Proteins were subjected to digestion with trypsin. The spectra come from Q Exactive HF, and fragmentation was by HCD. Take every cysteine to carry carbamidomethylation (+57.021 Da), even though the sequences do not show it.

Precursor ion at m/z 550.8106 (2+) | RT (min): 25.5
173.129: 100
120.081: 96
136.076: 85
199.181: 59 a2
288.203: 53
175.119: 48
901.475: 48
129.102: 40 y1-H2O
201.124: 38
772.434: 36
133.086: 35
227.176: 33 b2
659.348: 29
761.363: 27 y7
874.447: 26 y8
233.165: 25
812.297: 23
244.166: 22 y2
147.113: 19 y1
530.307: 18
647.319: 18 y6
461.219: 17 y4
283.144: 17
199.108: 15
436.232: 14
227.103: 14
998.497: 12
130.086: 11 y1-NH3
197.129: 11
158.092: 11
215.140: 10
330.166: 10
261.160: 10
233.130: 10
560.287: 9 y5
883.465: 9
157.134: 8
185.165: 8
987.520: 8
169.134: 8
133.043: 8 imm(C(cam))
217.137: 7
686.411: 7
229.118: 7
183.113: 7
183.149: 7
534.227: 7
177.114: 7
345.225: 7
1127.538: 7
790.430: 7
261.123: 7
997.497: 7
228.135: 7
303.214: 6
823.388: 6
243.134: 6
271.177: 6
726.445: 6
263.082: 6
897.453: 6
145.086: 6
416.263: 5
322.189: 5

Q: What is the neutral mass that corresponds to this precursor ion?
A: Neutral mass = 2 × (m/z − 1.00728) = 1099.607 Da.

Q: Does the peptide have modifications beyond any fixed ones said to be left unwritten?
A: None to report.

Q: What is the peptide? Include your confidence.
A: LLLNSVGCPK (very high, 99%)
Probable second peptide in the scan: SLELENAGLR (2+), giving y1 175.12, b2 201.12, y2 288.20, b3 330.17, y3 345.23, y4 416.26, y5 530.31, y6 659.35, y7 772.43, y8 901.48